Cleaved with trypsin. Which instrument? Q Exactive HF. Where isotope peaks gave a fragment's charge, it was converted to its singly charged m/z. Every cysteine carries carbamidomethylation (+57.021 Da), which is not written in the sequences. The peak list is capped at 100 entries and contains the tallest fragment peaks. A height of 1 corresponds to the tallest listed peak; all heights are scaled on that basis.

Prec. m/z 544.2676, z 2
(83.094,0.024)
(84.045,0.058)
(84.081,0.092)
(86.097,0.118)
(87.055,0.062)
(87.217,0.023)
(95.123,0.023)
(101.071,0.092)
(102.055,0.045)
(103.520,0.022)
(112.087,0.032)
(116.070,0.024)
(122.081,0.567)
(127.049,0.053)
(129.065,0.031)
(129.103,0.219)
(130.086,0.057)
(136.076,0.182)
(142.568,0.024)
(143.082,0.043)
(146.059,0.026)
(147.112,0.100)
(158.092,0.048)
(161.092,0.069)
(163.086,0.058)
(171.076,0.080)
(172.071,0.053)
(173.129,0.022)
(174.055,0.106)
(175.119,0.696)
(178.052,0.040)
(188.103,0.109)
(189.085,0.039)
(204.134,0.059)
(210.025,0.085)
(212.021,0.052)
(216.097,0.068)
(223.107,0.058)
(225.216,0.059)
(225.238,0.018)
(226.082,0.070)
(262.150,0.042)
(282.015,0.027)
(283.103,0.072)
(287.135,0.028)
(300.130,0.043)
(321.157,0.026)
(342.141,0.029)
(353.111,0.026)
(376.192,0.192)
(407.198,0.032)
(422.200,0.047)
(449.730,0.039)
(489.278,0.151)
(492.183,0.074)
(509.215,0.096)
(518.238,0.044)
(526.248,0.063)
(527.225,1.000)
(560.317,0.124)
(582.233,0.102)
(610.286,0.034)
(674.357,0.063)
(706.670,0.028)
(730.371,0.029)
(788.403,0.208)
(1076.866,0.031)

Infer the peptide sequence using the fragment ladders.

The precursor ion (m/z 544.2676, charge 2+) has a neutral mass of 1086.521 Da.

y ladder, read from the C-terminal end, beginning with water plus a proton (19.018):
y1 175.119: +156.101 = R
y2 262.150: +87.031 = S
y3 376.192: +114.042 = N
y4 489.278: +113.086 = L/I
y5 560.317: +71.039 = A
y6 674.357: +114.040 = N
y7 788.403: +114.046 = N
Whole peptide (MH+) minus the last y ion: 299.12 = residues left unassigned

The b-ion series, read from the N-terminus, with a start of 1.007 (one proton):
b2 172.071: +171.064 = tentatively G + N, order unknown
b3 300.130: +128.059 = Q

Sequence with mass gaps: [gap 171.064]QNNALNSR. L is written for L/I.

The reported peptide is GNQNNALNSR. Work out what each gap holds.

171.064 Da is GN, whose residues add up to 171.064.
Peptide mass: 1086.517 Da (calculated).

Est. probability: 0.99
Ions assigned: 175.119 (y1+), 262.150 (y2+), 376.192 (y3+), 489.278 (y4+), 560.317 (y5+), 674.357 (y6+), 788.403 (y7+), 172.071 (b2+), 300.130 (b3+), 158.092 (y1-NH3+), 449.730 (y8-H2O++), 283.103 (b3-NH3+), 582.233 (b6-NH3+), 84.045 (immonium Q-NH3), 86.097 (immonium L/I), 87.055 (immonium N), 101.071 (immonium Q), 112.087 (immonium R-NH3)